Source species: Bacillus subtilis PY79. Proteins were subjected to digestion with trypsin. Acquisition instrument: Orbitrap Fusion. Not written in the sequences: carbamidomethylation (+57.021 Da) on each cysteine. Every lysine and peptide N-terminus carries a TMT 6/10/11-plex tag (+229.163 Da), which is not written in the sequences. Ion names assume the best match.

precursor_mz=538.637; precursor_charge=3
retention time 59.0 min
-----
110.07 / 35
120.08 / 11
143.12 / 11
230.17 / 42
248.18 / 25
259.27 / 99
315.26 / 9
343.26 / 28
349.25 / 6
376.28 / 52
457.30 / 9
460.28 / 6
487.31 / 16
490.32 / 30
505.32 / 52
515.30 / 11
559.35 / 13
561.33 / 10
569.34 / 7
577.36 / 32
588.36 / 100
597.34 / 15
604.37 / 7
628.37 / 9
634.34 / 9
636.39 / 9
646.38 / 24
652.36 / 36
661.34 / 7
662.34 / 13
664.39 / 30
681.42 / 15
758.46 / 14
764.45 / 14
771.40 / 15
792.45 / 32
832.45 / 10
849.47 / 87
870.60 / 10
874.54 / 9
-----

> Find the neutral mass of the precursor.
1612.889 Da, obtained as 3 × (m/z − 1.00728).

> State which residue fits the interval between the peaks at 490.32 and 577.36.
Difference 87.04, in line with serine (S) (residue mass 87.03).

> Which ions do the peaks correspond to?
[(376.28, "y1"), (505.32, "y2"), (652.36, "y3"), (343.26, "b1"), (490.32, "b2"), (577.36, "b3"), (664.39, "b4"), (792.45, "b5"), (849.47, "b6"), (487.31, "y2-H2O"), (588.36, "y3-CH4SO"), (634.34, "y3-H2O"), (758.46, "y5-CH4SO"), (559.35, "b3-H2O"), (646.38, "b4-H2O"), (832.45, "b6-NH3"), (315.26, "a1"), (636.39, "a4"), (764.45, "a5"), (120.08, "F immonium"), (230.17, "tag ion")]

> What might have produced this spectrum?
LFSSQGIM[Oxidation]EK
Certainty: almost certain

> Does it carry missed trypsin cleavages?
Missed sites: 0.

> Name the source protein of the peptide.
Small ribosomal subunit protein bS16 (rpsP, P21474), residues 73 to 82.

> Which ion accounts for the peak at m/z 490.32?
For m/z 490.32, the assignment is b2: the first 2 residues (LF), charge 1+.

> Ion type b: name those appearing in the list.
b1, b2, b3, b4, b5 and b6.